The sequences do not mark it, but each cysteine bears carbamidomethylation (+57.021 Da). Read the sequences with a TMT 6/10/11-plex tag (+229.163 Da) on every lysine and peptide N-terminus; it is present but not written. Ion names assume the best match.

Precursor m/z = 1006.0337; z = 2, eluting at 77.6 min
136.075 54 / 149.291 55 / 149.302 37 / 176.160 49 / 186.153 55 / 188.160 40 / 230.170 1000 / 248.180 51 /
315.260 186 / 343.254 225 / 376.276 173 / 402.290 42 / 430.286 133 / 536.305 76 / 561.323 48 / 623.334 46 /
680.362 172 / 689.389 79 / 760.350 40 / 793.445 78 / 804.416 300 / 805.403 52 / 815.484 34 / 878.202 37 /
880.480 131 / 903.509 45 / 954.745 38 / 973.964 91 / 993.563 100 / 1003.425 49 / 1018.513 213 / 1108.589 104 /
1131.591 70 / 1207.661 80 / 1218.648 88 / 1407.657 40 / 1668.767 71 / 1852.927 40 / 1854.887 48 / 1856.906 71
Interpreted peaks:
mz,ion
376.276,y1+ +K
536.305,y2+ +C
623.334,y3+ +S
680.362,y4+ +G
793.445,y5+ +L
880.480,y6+ +S
993.563,y7+ +L
1108.589,y8+ +D
1207.661,y9+ +V
343.254,b1+ +I
430.286,b2+ +S
561.323,b3+ +M
689.389,b4+ +Q
804.416,b5+ +D
1018.513,b7+ +VD
1131.591,b8+ +L
1218.648,b9+ +S
315.260,a1+
402.290,a2+
230.170,tag ion
Match: ISMQDVDLSLGSCK
P(correct): 0.99
Modified residues: only the fixed ones | Calculated mass: 2010.0531 Da | Precursor mass error: -0.1 ppm | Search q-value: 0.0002 | Neutral mass: 2010.053 Da

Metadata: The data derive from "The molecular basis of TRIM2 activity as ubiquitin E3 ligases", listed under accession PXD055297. Organisms in this study: Homo sapiens and Mus musculus. Experimental condition: method: TMT isobaric labelling, high pH reversed-phase fractionation, nanoLC-MS/MS DDA; fraction: fraction 3. Digestion was done with trypsin. Fragmentation method: HCD.